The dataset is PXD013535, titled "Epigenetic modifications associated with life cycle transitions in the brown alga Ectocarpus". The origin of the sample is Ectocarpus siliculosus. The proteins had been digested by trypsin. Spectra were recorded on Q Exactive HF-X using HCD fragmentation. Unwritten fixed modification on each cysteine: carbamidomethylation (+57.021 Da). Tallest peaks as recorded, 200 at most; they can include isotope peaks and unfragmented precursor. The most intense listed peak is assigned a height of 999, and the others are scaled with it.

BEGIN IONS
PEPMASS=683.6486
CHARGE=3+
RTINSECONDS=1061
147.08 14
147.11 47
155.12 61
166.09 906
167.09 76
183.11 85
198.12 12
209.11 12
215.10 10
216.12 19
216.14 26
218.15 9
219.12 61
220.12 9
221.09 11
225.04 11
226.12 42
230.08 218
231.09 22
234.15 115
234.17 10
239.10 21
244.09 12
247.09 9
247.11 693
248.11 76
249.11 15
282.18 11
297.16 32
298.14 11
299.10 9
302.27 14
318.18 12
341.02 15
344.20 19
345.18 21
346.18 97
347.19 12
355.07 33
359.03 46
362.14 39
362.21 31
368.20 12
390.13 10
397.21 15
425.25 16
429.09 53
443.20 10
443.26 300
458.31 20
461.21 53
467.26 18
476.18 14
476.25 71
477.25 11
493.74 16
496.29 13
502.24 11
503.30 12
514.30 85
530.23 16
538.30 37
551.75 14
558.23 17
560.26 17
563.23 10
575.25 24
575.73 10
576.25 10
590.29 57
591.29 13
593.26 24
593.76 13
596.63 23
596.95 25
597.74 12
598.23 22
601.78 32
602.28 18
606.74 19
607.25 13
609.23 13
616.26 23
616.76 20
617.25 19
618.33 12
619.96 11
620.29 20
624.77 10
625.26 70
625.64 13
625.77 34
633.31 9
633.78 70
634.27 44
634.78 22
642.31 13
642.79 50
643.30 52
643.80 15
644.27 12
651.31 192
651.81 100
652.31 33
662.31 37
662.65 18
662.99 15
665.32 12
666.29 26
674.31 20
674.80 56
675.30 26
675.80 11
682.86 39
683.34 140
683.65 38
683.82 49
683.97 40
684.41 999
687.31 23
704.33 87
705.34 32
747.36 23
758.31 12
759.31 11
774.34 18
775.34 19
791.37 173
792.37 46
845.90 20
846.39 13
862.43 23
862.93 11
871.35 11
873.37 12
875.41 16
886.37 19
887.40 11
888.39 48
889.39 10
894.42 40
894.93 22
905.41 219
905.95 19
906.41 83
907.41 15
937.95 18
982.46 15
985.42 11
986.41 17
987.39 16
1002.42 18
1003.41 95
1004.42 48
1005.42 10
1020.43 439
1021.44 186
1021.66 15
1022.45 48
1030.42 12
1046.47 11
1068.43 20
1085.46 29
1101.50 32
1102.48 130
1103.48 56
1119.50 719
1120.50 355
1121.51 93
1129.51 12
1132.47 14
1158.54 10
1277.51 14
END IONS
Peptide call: SSSPPRM[+15.9949]TGEQQEDAREK
Certainty: good, 90%
PTMs: oxidation on M7
Mass error: +0.5 ppm
Intensity explained: 6%
Backbone bonds with an ion: 10 of 17
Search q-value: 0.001
Peak annotations: 643.30 = b(12)-H2O^2 13C; 642.79 = b(12)-H2O^2; 147.11 = y(1); 894.42 = y(15)^2; 683.65 = parent^3; 662.31 = parent-CH4SO^3; 862.43 = y(15)-CH4SO^2; 747.36 = y(6); 894.93 = y(15)^2 13C; 845.90 = y(14)^2; 905.95 = y(16)-CH4SO^2; 662.65 = parent-CH4SO^3 13C; 937.95 = y(16)^2; 493.74 = y(8)-NH3^2; 875.41 = y(7); 643.80 = b(12)-H2O^2 13C2; 662.99 = parent-CH4SO^3 13C2; 147.08 = a(2); 503.30 = y(4); 244.09 = b(3)-H2O; 618.33 = y(5); 887.40 = b(16)^2; 1046.47 = b(10); 502.24 = y(8)^2; 862.93 = y(15)-CH4SO^2 13C
Probably co-isolated: VM[+15.9949]VDNSNNNQSK [z=2] - 234.15 = y(2); 247.11 = b(2); 346.18 = b(3); 362.21 = y(3); 461.21 = b(4); 476.25 = y(4); 575.25 = b(5); 590.29 = y(5); 704.33 = y(6); 791.37 = y(7); 905.41 = y(8); 1004.42 = b(9); 1020.43 = y(9); 1119.50 = y(10)